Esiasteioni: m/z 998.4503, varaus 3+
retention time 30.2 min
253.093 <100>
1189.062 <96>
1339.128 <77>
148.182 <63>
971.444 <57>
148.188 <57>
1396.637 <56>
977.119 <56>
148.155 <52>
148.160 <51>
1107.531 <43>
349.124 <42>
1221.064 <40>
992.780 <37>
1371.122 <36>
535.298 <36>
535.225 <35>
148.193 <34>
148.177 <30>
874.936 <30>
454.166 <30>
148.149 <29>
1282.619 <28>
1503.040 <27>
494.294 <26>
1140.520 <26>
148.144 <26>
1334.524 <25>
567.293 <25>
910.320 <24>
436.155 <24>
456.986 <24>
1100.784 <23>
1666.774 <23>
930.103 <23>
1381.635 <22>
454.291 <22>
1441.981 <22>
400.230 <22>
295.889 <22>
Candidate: HDNSVYTSNYGVYGSTDM[Oxidation]SSQRKPQR, 60%
Identified fragments: 253.093 b2; 1189.062 y21-CH4SO++; 1339.128 y24-CH4SO++; 977.119 p-CH4SO+++; 349.124 b3-H2O; 1221.064 y21++; 992.780 p-NH3+++; 1371.122 y24++; 535.298 y9-CH4SO++; 535.225 b5-H2O; 454.166 b4; 567.293 y9++; 436.155 b4-H2O; 400.230 y3

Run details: enzyme=trypsin. Which instrument? Orbitrap Fusion.